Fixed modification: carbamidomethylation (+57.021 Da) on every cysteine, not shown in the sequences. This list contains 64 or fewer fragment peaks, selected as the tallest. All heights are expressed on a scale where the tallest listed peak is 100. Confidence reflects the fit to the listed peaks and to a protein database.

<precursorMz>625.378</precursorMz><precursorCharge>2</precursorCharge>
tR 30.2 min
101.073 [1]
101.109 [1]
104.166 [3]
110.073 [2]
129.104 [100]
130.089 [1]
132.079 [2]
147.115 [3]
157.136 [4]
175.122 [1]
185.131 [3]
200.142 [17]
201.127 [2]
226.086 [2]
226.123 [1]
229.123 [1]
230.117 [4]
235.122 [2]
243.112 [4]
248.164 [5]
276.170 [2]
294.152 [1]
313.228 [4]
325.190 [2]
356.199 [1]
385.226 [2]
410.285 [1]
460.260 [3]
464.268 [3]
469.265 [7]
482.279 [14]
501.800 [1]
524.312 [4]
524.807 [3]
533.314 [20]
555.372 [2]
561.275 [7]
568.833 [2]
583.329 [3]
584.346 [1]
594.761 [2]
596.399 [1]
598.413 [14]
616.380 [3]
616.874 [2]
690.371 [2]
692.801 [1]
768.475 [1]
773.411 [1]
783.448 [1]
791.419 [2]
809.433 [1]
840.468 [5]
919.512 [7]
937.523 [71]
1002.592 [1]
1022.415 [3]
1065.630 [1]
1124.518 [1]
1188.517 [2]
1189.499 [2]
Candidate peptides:
1. IAKPGSITPHTK | 50%
2. LAKPGSITPHTK | 50%
Precursor neutral mass: 1248.741 Da
Peak identities, assuming the first: 101.109 is imm. K | 110.073 is imm. H | 129.104 is y1-H2O | 130.089 is y1-NH3 | 147.115 is y1 | 157.136 is a2 | 185.131 is b2 | 200.142 is internal AK | 201.127 is internal SI | 235.122 is internal PH | 248.164 is y2 | 313.228 is b3 | 385.226 is y3 | 410.285 is b4 | 460.260 is y9-H2O++ | 464.268 is y4-H2O | 469.265 is y9++ | 482.279 is y4 | 501.800 is b10++ | 524.312 is y10-H2O++ | 533.314 is y10++ | 568.833 is y11++ | 583.329 is y5 | 768.475 is b8 | 783.448 is y7 | 840.468 is y8 | 919.512 is y9-H2O | 937.523 is y9 | 1002.592 is b10

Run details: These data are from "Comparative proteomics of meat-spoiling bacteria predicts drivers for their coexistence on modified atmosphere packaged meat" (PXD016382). The sample: material: bacterial cells; medium: meat simulation medium; time: exponential growth phase. The peptides result from digestion with trypsin. Spectra were acquired by HCD fragmentation; the instrument was Q Exactive HF-X.